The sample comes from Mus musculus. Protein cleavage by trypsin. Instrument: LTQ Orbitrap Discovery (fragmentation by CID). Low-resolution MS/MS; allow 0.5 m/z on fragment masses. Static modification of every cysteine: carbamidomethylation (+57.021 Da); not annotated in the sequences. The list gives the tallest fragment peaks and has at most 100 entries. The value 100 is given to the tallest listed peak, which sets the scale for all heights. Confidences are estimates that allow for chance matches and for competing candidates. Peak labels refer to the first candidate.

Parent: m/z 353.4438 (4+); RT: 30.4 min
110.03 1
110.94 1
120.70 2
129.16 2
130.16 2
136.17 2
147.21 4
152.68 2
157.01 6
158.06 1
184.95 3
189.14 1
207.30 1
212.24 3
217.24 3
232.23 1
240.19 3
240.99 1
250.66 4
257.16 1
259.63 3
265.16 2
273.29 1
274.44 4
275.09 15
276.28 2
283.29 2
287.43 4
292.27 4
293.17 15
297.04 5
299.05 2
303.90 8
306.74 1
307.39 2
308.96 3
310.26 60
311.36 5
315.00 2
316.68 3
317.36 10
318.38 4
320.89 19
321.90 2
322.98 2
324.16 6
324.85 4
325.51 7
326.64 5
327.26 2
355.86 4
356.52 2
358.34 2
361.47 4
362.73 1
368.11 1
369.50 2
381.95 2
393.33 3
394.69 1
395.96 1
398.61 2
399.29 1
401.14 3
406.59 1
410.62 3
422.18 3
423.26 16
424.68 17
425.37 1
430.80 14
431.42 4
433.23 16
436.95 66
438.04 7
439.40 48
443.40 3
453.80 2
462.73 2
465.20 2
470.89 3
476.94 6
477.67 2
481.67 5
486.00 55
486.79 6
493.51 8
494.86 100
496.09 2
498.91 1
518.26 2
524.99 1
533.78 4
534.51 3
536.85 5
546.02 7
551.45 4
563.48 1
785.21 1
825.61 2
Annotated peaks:
mz,ion
494.86,b8^2+
310.26,y2
486.00,b8-H2O^2+
424.68,y7-H2O^2+ or y7-NH3^2+
433.23,b3 or y7^2+
423.26,y3
293.17,y2-NH3
430.80,b7^2+
303.90,b2
147.21,y1
Peptide: RM(ox)ELKADQLYK 99%
PTMs: oxidation on M2; Molecular formula: C61H103N17O19S; Monoisotopic mass: 1409.7337 Da; Precursor error: +8.8 ppm; Bond coverage: 5 of 10; Measured neutral mass: 1409.746 Da